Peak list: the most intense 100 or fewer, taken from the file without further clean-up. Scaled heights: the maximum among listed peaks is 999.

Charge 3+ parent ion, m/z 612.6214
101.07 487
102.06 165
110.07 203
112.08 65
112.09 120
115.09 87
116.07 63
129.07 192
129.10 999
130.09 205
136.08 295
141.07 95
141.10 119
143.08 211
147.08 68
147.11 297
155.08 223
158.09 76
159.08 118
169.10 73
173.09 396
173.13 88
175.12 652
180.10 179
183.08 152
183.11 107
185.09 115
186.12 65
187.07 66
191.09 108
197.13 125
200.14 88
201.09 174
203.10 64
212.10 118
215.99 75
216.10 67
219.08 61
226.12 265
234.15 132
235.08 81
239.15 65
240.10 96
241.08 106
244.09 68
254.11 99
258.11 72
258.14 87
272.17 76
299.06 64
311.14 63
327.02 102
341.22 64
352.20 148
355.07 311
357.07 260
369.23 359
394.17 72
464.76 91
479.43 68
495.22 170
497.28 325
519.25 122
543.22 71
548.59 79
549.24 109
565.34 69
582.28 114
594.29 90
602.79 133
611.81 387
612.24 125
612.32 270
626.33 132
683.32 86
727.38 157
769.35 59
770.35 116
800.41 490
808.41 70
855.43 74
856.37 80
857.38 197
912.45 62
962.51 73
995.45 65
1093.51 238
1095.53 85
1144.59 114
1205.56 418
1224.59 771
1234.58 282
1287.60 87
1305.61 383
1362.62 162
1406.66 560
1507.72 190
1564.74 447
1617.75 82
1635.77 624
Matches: unassigned
Measured neutral mass: 1834.842 Da

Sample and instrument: Organism: Homo sapiens. The sample: strain: HCT116 RAD21-mAID-mClover OsTIR1; material: chromatin-bound protein immunoprecipitate. The proteins underwent trypsin digestion. Data acquired on Q Exactive. Fragment peaks have been charge-reduced to 1+ wherever their charge could be determined.